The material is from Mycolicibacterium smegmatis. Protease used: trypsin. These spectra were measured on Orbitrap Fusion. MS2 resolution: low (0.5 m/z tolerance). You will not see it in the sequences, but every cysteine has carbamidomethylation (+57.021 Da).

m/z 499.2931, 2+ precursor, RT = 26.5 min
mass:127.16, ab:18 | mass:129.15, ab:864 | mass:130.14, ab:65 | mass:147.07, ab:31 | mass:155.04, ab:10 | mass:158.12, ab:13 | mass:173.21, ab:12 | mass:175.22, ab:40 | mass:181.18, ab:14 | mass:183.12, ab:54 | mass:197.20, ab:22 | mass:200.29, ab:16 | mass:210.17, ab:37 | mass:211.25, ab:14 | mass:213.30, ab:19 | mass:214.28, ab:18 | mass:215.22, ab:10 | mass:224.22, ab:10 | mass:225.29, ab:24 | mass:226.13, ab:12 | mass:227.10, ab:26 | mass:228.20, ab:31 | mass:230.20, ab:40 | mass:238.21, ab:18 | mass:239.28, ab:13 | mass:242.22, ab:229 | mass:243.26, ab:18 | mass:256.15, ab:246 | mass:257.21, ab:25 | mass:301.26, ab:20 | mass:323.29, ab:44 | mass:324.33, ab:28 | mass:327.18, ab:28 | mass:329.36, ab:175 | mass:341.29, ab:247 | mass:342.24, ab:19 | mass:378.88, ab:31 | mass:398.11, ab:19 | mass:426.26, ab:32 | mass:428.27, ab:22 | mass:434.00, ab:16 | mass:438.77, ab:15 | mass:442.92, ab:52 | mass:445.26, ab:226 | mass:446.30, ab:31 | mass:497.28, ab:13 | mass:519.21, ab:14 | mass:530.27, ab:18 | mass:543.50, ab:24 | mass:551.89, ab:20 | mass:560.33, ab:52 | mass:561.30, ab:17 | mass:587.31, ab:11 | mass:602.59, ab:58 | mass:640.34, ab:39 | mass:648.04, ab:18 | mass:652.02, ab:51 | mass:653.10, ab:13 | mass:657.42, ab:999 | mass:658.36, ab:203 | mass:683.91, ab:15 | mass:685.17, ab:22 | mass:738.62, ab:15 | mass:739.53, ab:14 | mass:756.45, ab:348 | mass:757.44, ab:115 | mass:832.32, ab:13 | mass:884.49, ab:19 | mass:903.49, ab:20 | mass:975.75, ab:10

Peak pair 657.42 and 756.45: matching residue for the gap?
Gap: 99.03 | Match: valine (V) | Residue mass: 99.07

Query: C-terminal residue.
Arginine [R].

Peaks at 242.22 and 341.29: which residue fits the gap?
The gap comes to 99.07. The residue that fits is valine (V), residue mass 99.07.

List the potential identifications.
IKVPDNVGR
Confidence: 99%
Other contenders: none close

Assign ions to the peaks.
- 175.22: y1 +R
- 445.26: y4 +NVG
- 560.33: y5 +D
- 657.42: y6 +P
- 329.36: y6 2+
- 756.45: y7 +V
- 378.88: y7 2+
- 442.92: y8 2+ +K
- 242.22: b2 +IK
- 341.29: b3 +V
- 428.27: y4-NH3
- 640.34: y6-NH3
- 225.29: b2-NH3
- 323.29: b3-H2O
- 446.30: y4 isotope
- 561.30: y5 isotope
- 658.36: y6 isotope
- 757.44: y7 isotope

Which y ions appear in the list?
y1, y4, y5, y6, y7 and y8.

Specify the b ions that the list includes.
b2 and b3.

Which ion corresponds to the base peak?
m/z 657.42 corresponds to y6, i.e. the last 6 residues (PDNVGR), charge 1+.

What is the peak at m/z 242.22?
The identity of the m/z 242.22 peak is b2: the first 2 residues (IK), charge 1+.